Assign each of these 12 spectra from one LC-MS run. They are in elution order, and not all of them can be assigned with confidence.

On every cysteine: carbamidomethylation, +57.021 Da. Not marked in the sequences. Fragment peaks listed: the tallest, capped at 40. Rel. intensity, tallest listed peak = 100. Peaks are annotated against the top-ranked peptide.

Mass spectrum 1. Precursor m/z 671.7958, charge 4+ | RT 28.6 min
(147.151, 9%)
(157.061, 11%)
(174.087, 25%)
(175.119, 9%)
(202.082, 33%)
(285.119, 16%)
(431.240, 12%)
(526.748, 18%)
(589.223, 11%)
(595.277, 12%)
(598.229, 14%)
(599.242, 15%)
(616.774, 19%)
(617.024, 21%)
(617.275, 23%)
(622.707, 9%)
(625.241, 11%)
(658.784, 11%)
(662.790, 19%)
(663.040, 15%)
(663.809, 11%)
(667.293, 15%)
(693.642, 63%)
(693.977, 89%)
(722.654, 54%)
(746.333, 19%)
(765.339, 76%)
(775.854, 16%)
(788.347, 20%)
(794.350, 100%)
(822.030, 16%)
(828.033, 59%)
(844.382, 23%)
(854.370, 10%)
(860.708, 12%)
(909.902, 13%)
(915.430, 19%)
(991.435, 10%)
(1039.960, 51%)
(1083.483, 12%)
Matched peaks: y1 at 175.119; y8 at 915.430; y9²⁺ at 526.748; y10²⁺ at 595.277; y11²⁺ at 663.809; y13²⁺ at 775.854; y14²⁺ at 844.382; y15²⁺ at 909.902; y16²⁺ at 991.435; y17²⁺ at 1039.960; y17³⁺ at 693.642; y18²⁺ at 1083.483; y18³⁺ at 722.654; y19³⁺ at 746.333; y20³⁺ at 765.339; y21³⁺ at 794.350; y22³⁺ at 828.033; b2 at 202.082; b3-H2O at 285.119; a2 at 174.087; precursor-NH3⁴⁺ at 667.293; y17³⁺ 13C at 693.977
Candidates:
1. NSTSGASPYMHSHHHHGQGHSHHR as its M+1 isotope (0.99)
Calculated mass: 2682.1504 Da
Matched intensity: 74%
Protein match: GTPase-activating protein BEM2/IPL2 (BEM2, P39960)

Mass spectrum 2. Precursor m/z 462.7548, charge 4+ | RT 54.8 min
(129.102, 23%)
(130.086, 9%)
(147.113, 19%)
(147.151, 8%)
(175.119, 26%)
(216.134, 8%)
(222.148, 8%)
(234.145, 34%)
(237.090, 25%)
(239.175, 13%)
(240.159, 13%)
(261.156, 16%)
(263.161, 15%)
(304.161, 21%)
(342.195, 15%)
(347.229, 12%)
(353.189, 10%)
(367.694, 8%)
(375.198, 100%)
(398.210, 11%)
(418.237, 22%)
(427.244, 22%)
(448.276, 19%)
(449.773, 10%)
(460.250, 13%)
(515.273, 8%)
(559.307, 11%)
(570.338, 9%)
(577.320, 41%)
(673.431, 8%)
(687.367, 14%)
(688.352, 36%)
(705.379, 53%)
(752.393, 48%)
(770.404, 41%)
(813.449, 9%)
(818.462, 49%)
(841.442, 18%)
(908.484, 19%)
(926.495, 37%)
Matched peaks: y1 at 147.113; y2 at 234.145; y6 at 705.379; y6²⁺ at 353.189; y7 at 818.462; b10²⁺ at 515.273; y1-H2O at 129.102; y1-NH3 at 130.086; y2-H2O at 216.134; y6-H2O at 687.367; y6-NH3 at 688.352
Candidates:
1. EGKLASLMAQLTQLESK as its M+1 isotope (0.45)
2. EGKLASLMAQLQTLESK as its M+1 isotope (0.40)
3. other (0.15)
The order of two neighbouring residues is in doubt.

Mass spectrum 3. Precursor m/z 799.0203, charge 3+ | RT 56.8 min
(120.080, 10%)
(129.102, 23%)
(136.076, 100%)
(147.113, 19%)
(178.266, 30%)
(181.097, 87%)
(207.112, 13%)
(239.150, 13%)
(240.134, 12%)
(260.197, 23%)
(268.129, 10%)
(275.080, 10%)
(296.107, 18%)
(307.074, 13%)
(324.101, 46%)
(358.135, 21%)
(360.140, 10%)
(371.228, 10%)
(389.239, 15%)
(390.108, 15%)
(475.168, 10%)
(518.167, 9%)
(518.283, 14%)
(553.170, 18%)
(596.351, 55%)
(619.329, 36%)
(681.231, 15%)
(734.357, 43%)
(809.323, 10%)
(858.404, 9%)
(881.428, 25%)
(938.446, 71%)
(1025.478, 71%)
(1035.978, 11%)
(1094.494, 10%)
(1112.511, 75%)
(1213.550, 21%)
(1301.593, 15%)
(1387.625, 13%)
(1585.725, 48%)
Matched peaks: y1 at 147.113; y2 at 260.197; y3 at 389.239; y4 at 518.283; y5 at 619.329; y6 at 734.357; y7 at 881.428; y8 at 938.446; y9 at 1025.478; y10 at 1112.511; y11 at 1213.550; y13 at 1387.625; y15 at 1585.725; y19²⁺ at 1035.978; b2 at 324.101; b4 at 553.170; b5 at 681.231; b6 at 809.323; y1-H2O at 129.102; y3-H2O at 371.228; y10-H2O at 1094.494; a2 at 296.107; internal CN at 275.080; internal NDQ at 358.135; internal TEE at 360.140; internal CND at 390.108; internal DTEE at 475.168; internal CNDQ at 518.167; F immonium at 120.080; Y immonium at 136.076
Candidates:
1. YCNDQKPTSSTSSGFDTEEIK as its M+1 isotope (0.99)
Calculated mass: 2393.0329 Da
Matched intensity: 76%
Protein match: GID complex subunit 9 (FYV10, P40492)

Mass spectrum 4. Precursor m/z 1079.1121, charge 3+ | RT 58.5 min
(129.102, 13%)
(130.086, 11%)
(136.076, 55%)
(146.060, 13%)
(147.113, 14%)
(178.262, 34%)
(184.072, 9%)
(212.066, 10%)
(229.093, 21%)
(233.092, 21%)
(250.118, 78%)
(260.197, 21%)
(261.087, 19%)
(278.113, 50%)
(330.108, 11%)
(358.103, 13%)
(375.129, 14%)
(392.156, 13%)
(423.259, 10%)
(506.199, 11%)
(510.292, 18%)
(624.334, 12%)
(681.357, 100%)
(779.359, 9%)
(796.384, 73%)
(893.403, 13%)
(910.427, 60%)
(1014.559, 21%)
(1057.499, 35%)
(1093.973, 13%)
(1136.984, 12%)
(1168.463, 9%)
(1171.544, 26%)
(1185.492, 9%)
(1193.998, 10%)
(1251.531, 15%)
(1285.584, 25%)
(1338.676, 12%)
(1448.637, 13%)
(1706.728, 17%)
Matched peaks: y1 at 147.113; y2 at 260.197; y3 at 423.259; y4 at 510.292; y5 at 624.334; y6 at 681.357; y7 at 796.384; y8 at 910.427; y9 at 1057.499; y10 at 1171.544; y11 at 1285.584; y12 at 1448.637; y15 at 1706.728; y20²⁺ at 1136.984; y21²⁺ at 1193.998; b2 at 278.113; b3 at 392.156; b4 at 506.199; y1-H2O at 129.102; y1-NH3 at 130.086; y7-NH3 at 779.359; y8-NH3 at 893.403; y21-NH3²⁺ at 1185.492; b2-NH3 at 261.087; b3-NH3 at 375.129; a2 at 250.118; internal NN at 229.093; Y immonium at 136.076
Candidates:
1. NYNNNNNNSNNNHGSNYNNFNN[Deamidated]GNSYIK as its M+1 isotope (0.90)
Calculated mass: 3233.3168 Da
Matched intensity: 81%
Protein match: Serine/threonine-protein kinase KSP1 (KSP1, P38691)

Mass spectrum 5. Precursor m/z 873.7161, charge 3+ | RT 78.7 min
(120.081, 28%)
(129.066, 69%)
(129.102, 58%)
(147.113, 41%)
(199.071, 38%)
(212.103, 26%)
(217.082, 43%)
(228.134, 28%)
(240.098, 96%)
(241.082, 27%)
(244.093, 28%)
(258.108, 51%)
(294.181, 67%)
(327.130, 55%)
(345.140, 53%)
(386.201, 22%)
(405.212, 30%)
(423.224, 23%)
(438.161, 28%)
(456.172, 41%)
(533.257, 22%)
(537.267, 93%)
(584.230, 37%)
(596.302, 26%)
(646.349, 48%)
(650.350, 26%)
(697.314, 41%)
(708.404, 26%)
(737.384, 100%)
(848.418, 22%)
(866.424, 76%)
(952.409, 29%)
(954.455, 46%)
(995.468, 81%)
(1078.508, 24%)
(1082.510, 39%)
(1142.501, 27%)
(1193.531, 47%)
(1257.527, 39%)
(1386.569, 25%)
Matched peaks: y1 at 147.113; y2 at 294.181; y3 at 423.224; y4 at 537.267; y5 at 650.350; y6 at 737.384; y7 at 866.424; y8 at 995.468; y9 at 1142.501; y10 at 1257.527; y11 at 1386.569; b2 at 258.108; b3 at 345.140; y1-H2O at 129.102; y3-H2O at 405.212; y7-H2O at 848.418; y9-CH4SO at 1078.508; y10-CH4SO at 1193.531; b2-H2O at 240.098; b2-NH3 at 241.082; b3-H2O at 327.130; b4-H2O at 456.172; b5-H2O at 584.230; b6-H2O at 697.314; b8-H2O at 954.455; b9-H2O at 1082.510; internal SE-H2O at 199.071; internal SE at 217.082; internal IN at 228.134; internal NE at 244.093; internal KEQ at 386.201; F immonium at 120.081
Candidates:
1. EQSEQLKEQMEDM[Oxidation]EESINEFK as its M+2 isotope (0.99)
Calculated mass: 2616.1207 Da
Matched intensity: 84%
Protein match: Structural maintenance of chromosomes protein 4 (SMC4, Q12267)

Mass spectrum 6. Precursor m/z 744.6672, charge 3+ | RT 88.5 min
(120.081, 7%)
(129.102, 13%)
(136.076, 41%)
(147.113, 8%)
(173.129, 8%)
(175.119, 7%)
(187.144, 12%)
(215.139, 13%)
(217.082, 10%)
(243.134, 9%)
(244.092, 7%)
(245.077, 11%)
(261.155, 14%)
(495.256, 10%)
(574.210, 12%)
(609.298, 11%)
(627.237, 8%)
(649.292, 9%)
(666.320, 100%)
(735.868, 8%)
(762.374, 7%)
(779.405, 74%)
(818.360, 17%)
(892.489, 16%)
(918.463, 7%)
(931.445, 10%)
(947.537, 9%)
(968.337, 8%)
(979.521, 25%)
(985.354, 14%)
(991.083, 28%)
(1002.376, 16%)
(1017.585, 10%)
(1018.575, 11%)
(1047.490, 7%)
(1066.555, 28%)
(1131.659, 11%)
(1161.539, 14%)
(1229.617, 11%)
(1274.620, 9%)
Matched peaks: y1 at 147.113; y2 at 261.155; y4 at 495.256; y5 at 609.298; y6 at 666.320; y7 at 779.405; y8 at 892.489; y9 at 979.521; y10 at 1066.555; y11 at 1229.617; b2 at 245.077; b5 at 574.210; b9 at 1002.376; y1-H2O at 129.102; y6-NH3 at 649.292; y7-NH3 at 762.374; b6-H2O at 627.237; b9-NH3 at 985.354; a2 at 217.082; internal EN at 244.092; F immonium at 120.081; Y immonium at 136.076
Candidates:
1. DENNTANDQYSSILGNSFNK as its M+1 isotope (0.99)
Calculated mass: 2229.9774 Da
Matched intensity: 70%
Protein match: Condensin complex subunit 3 (YCG1, Q06680)

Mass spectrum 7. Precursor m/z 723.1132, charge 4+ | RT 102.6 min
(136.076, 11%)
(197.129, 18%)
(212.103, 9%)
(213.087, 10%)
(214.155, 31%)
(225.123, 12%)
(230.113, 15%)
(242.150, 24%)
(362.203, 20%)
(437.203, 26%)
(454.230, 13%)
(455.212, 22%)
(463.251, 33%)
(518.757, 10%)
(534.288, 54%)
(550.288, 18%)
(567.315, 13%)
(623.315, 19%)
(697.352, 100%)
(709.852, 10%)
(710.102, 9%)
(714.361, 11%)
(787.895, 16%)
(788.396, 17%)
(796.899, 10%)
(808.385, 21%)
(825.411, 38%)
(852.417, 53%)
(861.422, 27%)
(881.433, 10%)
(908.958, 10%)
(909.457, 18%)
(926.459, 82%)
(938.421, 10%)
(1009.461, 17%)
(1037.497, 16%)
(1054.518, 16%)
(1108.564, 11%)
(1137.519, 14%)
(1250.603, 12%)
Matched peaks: y3 at 362.203; y4 at 463.251; y5 at 534.288; y6 at 697.352; y7 at 825.411; y8 at 926.459; y9 at 1054.518; b2 at 242.150; b14²⁺ at 796.899; b15²⁺ at 861.422; y7-NH3 at 808.385; y9-NH3 at 1037.497; y9-H2O²⁺ at 518.757; b2-NH3 at 225.123; b4-H2O at 454.230; b4-NH3 at 455.212; b5-H2O at 567.315; b8-H2O at 881.433; b10-H2O at 1108.564; b11-H2O²⁺ at 623.315; b14-H2O²⁺ at 787.895; b15-H2O²⁺ at 852.417; b16-H2O²⁺ at 908.958; b16-NH3²⁺ at 909.457; a2 at 214.155; internal QT-H2O at 212.103; internal QT at 230.113; Y immonium at 136.076; b14-H2O²⁺ 13C at 788.396
Candidates:
1. QIETIQADLNHVTEELQTQYATSQK as its M+1 isotope (0.90)
Calculated mass: 2887.4199 Da
Matched intensity: 82%
Protein match: Structural maintenance of chromosomes protein 2 (SMC2, P38989)

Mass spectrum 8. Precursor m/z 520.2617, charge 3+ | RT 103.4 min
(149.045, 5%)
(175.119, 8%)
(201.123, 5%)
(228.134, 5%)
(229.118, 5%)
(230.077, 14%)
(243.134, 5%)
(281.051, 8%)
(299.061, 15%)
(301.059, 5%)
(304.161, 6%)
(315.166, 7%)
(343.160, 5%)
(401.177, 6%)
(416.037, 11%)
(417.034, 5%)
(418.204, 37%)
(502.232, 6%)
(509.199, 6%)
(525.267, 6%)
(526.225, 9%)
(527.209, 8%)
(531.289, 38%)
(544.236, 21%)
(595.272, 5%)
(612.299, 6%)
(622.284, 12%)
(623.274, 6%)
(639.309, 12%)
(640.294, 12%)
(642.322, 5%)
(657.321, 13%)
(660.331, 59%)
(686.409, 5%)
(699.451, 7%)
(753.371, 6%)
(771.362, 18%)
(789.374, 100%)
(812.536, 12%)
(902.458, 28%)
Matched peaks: y1 at 175.119; y2 at 304.161; y3 at 418.204; y4 at 531.289; y5 at 660.331; y6 at 789.374; y7 at 902.458; b2 at 230.077; b3 at 343.160; b5 at 544.236; b6 at 657.321; y3-NH3 at 401.177; y5-H2O at 642.322; y6-H2O at 771.362; b5-H2O at 526.225; b5-NH3 at 527.209; b6-H2O at 639.309; b6-NH3 at 640.294; b7-NH3 at 753.371; a3 at 315.166; internal SL at 201.123; internal LN at 228.134; internal N[Deamidated]L at 229.118; internal IE at 243.134
Candidates:
1. NN[Deamidated]LNSLIEEINER (0.60)
2. N[Deamidated]NLNSLIEEINER (0.40)
The doubt is over which residue is modified.
Protein match: Condensin complex subunit 3 (YCG1, Q06680)

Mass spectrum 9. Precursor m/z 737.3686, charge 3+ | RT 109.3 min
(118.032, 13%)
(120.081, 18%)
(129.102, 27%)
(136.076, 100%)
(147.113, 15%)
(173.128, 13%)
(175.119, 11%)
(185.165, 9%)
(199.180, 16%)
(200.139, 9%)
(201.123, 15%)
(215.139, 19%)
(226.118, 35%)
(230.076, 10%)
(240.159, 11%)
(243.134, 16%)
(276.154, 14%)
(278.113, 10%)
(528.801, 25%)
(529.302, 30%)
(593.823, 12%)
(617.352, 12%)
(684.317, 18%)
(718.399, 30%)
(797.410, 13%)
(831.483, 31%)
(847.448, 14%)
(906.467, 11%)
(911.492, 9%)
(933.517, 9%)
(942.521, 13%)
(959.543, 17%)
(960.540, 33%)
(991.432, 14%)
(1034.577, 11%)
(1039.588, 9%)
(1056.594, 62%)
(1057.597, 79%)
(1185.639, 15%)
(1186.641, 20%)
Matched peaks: y2 at 276.154; y5 at 617.352; y7 at 847.448; y8 at 960.540; y10 at 1185.639; y8-H2O at 942.521; a2 at 199.180; internal PQLTED at 684.317; Y immonium at 136.076; y10 13C at 1186.641
Candidates:
1. LLNDEYNYPQLTEDILKE (0.85)
2. other (0.15)
Calculated mass: 2209.0790 Da
Matched intensity: 30%
Protein match: Condensin complex subunit 1 (YCS4, Q06156)

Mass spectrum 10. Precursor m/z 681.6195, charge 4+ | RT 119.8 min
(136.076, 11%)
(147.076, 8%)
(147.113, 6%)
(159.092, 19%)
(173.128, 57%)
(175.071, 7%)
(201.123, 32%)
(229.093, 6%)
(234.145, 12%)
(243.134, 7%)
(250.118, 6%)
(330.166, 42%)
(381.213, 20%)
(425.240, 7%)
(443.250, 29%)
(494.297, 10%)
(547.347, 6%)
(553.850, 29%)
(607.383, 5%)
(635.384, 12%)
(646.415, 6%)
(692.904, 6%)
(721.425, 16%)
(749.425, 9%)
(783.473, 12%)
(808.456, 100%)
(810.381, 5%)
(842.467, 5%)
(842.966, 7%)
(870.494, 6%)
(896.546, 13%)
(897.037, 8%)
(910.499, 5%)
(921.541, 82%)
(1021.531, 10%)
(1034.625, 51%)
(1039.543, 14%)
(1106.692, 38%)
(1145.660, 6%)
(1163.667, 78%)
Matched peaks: y1 at 147.113; y2 at 234.145; y5 at 547.347; y6 at 646.415; y7 at 783.473; y10 at 1106.692; y10²⁺ at 553.850; y11²⁺ at 635.384; y13²⁺ at 749.425; y14²⁺ at 842.467; b2 at 175.071; b9 at 910.499; b10 at 1039.543; b10-H2O at 1021.531; a2 at 147.076; Y immonium at 136.076; W immonium at 159.092; y14²⁺ 13C at 842.966
Candidates:
1. SSSLLHLATEWNNYPLLHVLLSSK as its M+1 isotope (0.99)
Calculated mass: 2721.4490 Da
Matched intensity: 27%
Protein match: Glycerophosphocholine phosphodiesterase GDE1 (GDE1, Q02979)

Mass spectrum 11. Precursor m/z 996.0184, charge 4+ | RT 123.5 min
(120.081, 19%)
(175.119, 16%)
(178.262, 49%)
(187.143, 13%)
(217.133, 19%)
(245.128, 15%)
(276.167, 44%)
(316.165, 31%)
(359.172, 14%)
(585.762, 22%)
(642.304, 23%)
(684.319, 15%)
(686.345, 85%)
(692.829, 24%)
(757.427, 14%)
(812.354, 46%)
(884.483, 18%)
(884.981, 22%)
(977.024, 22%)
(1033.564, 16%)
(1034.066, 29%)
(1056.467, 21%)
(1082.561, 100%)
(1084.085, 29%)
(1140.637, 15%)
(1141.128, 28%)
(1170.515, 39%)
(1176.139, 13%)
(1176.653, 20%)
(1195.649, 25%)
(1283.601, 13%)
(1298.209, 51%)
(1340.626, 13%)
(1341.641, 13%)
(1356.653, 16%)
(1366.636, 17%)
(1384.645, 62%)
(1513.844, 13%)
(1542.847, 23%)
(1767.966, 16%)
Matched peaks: y1 at 175.119; y2 at 276.167; y6 at 686.345; y9 at 1082.561; y10 at 1195.649; y13 at 1542.847; y15 at 1767.966; y15²⁺ at 884.483; y17²⁺ at 977.024; y18²⁺ at 1033.564; y19²⁺ at 1084.085; y20²⁺ at 1140.637; y21²⁺ at 1176.139; y23²⁺ at 1298.209; b7 at 812.354; b9 at 1056.467; b10 at 1170.515; b10²⁺ at 585.762; b11 at 1283.601; b11²⁺ at 642.304; b12 at 1384.645; b12²⁺ at 692.829; b12-H2O at 1366.636; b12-NH3²⁺ at 684.319; a12 at 1356.653; internal PF-CO at 217.133; internal PF at 245.128; internal PFA at 316.165; internal PFN at 359.172; F immonium at 120.081; y15²⁺ 13C at 884.981; y18²⁺ 13C at 1034.066
Candidates:
1. ANDRPEEPFNLTPFAITLNAPQPHLLPWLPPTDTR as its M+2 isotope (0.99)
Calculated mass: 3978.0428 Da
Matched intensity: 85%
Protein match: Oxysterol-binding protein homolog 2 (OSH2, Q12451)

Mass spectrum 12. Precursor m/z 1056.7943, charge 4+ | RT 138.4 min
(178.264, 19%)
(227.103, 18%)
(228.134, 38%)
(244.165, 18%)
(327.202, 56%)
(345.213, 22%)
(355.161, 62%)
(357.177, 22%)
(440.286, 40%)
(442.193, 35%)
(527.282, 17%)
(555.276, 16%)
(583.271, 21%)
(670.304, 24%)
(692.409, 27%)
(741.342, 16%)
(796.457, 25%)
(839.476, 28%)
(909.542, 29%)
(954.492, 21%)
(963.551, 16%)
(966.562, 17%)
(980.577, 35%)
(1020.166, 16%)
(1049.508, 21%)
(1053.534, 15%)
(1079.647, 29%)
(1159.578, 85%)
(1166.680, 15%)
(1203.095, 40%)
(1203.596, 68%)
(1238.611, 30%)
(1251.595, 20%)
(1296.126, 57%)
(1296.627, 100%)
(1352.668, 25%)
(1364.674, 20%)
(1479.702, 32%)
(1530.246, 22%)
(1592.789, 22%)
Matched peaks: y2 at 244.165; y3 at 345.213; y6 at 692.409; y7 at 839.476; y10 at 1251.595; y11 at 1364.674; y12 at 1479.702; y13 at 1592.789; y18²⁺ at 1053.534; y20²⁺ at 1159.578; y21²⁺ at 1203.095; y22²⁺ at 1238.611; y23²⁺ at 1296.126; y24²⁺ at 1352.668; y27³⁺ at 1020.166; b2 at 228.134; b3 at 327.202; b4 at 440.286; b7 at 796.457; b8 at 909.542; b9 at 980.577; b10 at 1079.647; b11 at 1166.680; b9-NH3 at 963.551; internal PE at 227.103; internal PEQ at 355.161; internal IDQ at 357.177; internal SPEQ at 442.193; internal PEQID at 583.271; y21²⁺ 13C at 1203.596; y23²⁺ 13C at 1296.627
Candidates:
1. LNVIIDQLAVSPEQIDASPDSLEALIDLCHDFPHLTPK (0.99)
Calculated mass: 4223.1460 Da
Matched intensity: 86%
Protein match: Condensin complex subunit 1 (YCS4, Q06156)

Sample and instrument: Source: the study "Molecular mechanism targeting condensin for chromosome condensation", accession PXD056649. The sample was prepared from Saccharomyces cerevisiae. Experimental condition: material: recombinant full-length Sgo1 with condensin holo-complex; treatment: BS3 crosslinking; extract: gel band, GluC then trypsin digest. The protein sample was treated with trypsin for digestion. Spectrometer: Orbitrap Fusion Lumos.